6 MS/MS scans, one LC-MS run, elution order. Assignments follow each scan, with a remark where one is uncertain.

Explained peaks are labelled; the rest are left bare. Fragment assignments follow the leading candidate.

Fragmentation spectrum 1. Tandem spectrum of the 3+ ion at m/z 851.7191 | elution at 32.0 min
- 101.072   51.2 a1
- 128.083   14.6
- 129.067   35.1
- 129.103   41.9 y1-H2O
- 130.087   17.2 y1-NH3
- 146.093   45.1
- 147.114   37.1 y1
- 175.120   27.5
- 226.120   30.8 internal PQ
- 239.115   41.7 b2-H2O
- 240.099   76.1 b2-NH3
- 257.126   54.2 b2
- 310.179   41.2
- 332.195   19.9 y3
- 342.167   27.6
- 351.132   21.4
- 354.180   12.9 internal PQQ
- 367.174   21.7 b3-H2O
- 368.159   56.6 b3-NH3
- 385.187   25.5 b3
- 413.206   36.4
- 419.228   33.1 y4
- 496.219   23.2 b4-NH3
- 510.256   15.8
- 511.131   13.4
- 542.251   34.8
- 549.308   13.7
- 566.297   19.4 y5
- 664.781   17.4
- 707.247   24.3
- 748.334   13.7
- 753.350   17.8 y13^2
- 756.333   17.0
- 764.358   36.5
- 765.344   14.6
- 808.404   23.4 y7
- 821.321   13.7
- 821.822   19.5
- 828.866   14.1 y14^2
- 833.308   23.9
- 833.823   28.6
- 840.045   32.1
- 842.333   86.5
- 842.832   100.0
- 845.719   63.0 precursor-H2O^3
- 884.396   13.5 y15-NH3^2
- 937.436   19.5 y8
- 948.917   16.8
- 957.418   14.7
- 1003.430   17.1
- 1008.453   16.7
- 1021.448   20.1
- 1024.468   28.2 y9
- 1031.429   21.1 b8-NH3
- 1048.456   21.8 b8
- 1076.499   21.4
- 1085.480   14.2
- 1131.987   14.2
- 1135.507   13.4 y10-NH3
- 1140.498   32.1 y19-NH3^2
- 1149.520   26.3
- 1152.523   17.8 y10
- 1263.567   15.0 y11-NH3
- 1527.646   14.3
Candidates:
  QQQQQQQEPQQQSENQFSGQK, carrying a sodium ion in place of a proton (+21.982 Da) at an undetermined site: 90%
Protein: Ras-like protein 1 (RAS1, Q59XU5)

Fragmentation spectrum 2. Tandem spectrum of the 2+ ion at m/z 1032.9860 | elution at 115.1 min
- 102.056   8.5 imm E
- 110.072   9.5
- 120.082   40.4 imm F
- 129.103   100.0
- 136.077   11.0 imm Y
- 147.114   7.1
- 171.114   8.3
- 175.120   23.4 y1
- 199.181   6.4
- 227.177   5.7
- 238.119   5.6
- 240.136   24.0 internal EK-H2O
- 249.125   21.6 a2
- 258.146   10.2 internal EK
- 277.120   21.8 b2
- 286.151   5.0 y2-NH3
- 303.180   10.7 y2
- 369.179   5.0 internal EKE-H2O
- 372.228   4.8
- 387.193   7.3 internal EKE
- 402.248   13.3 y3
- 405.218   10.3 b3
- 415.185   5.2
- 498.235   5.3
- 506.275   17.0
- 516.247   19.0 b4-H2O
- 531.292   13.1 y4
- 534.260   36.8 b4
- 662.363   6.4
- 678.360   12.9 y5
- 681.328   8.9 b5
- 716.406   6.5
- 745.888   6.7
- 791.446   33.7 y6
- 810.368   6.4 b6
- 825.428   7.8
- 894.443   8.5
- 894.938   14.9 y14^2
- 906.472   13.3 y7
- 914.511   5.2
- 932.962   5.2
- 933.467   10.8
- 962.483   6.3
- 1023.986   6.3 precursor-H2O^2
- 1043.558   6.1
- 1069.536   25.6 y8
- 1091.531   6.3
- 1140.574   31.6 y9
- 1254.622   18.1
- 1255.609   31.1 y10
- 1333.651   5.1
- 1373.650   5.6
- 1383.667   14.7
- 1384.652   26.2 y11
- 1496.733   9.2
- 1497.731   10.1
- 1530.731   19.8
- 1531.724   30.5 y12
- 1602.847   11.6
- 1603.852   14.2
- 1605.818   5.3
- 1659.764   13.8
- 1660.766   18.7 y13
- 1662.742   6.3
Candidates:
  FEKEFEN(deam)AYDLFEVQR: 70%
  FEKEFENAYDLFEVQR via the M+1 peak: 30%
A deamidated peptide is hard to tell from a heavier isotope of the unmodified one.
Protein: Cytochrome c oxidase subunit 6, mitochondrial (COX6, A0A1D8PH08)

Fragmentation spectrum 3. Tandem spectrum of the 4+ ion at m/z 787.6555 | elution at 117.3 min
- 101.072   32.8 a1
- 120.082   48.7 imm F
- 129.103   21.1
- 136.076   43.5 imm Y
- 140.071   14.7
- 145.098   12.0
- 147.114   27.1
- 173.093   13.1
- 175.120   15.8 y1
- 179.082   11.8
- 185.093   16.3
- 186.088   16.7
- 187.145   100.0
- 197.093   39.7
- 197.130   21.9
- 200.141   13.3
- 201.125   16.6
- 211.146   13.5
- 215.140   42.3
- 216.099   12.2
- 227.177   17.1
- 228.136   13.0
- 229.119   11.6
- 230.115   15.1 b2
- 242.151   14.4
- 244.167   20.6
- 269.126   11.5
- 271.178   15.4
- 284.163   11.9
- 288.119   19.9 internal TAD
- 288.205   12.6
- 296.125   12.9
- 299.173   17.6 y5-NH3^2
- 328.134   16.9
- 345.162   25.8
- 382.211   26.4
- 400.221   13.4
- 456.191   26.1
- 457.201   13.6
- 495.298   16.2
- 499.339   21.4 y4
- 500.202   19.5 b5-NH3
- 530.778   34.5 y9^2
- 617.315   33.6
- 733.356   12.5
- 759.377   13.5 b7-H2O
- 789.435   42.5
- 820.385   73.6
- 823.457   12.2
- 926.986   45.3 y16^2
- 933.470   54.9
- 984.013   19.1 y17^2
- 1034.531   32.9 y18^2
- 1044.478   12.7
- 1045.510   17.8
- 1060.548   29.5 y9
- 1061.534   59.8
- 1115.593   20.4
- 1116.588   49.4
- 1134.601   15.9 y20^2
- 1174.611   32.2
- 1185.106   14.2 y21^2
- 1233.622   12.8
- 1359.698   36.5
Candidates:
  QTTADFLTSLTNPAEREPLPGYEDKVPR via the M+2 peak: 90%
Modifications: none
Chemical formula: C138H217N37O47
Share of listed intensity explained: 28%
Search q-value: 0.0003
Order not fixed by the main ion series: Q1-T2, T3-L7, S9-L10, P13-L19, P20-D24, K25-P27

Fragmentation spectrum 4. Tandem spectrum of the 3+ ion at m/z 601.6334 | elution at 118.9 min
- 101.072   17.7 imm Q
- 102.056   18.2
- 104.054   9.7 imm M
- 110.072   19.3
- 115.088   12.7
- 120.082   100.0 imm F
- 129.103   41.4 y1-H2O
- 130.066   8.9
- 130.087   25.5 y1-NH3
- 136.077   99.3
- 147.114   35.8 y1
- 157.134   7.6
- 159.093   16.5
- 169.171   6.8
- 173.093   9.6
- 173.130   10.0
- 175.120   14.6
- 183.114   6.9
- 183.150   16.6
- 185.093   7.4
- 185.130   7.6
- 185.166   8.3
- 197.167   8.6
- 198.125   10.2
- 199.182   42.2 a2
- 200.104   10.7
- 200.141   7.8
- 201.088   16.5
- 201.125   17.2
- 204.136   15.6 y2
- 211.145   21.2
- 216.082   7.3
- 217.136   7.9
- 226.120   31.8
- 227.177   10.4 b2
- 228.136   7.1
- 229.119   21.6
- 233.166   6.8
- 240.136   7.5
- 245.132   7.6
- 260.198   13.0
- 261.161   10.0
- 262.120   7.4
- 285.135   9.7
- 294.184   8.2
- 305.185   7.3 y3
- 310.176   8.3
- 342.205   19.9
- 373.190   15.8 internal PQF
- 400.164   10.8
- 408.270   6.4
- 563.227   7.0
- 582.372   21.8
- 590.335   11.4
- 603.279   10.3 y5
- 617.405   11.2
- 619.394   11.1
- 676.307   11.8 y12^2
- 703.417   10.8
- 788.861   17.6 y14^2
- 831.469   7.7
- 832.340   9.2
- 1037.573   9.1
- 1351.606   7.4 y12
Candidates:
  IIPQFMLQGGDFETGK and a sodium ion in place of a proton (+21.982 Da), position not fixed by the fragments: 40%
  anything else: 60%

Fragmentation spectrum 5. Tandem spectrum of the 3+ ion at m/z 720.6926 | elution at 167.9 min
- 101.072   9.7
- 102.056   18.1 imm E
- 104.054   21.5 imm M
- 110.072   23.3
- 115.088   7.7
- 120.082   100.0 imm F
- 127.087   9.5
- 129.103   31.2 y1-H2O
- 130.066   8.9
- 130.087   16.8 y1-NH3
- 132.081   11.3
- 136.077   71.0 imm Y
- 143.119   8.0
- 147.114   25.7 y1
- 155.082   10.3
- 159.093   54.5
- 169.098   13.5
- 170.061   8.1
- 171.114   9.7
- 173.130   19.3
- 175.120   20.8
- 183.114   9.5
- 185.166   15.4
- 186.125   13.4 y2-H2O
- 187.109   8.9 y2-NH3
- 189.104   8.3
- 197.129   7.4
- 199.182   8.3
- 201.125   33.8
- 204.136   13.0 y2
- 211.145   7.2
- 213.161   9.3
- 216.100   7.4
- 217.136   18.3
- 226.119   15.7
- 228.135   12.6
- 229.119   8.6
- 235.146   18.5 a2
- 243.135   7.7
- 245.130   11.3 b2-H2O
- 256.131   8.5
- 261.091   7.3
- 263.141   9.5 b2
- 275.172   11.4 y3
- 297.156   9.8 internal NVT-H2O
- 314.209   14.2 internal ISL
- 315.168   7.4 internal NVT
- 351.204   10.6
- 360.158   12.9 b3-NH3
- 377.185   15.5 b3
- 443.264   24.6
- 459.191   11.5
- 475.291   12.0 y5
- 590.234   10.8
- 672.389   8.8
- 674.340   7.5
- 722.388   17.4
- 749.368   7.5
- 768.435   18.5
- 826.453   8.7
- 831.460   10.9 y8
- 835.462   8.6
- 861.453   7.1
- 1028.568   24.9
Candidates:
  VYNVTNPFDFMENISLAGK via the M+1 peak: 90%
Modifications: none
Chemical formula: C98H147N23O30S
Share of listed intensity explained: 44%
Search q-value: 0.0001
Protein: Ribonucleotide-diphosphate reductase subunit (RNR21, Q5A0L0)
Order not fixed by the main ion series: V1-Y2, V4-M11, E12-I14, S15-L16

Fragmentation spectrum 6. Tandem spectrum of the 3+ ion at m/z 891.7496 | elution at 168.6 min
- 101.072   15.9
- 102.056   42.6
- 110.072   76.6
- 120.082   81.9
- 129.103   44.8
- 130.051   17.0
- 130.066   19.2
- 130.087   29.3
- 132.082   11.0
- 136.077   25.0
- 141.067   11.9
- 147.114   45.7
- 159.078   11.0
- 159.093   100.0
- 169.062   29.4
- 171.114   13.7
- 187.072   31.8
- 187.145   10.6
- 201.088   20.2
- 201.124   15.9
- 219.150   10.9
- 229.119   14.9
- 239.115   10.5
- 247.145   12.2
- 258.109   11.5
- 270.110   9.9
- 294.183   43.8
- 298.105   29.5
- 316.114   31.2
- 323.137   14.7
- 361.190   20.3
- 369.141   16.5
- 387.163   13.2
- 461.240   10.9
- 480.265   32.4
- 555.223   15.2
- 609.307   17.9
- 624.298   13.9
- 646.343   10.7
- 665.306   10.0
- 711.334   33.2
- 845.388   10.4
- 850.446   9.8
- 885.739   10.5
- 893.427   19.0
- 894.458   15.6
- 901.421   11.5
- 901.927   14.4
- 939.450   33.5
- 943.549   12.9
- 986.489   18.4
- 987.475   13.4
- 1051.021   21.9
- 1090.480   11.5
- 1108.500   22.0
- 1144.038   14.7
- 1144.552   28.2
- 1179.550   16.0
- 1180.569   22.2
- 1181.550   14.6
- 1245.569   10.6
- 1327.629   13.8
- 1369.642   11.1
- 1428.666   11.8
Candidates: no reliable match

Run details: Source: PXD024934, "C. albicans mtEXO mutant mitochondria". The sample was obtained from Candida albicans. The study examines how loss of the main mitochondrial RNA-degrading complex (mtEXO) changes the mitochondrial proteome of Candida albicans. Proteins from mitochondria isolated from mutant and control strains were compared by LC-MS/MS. Sample conditions: material: isolated mitochondria; extract: FASP trypsin digest. The protease used was trypsin. Acquisition: HCD on LTQ Orbitrap Elite.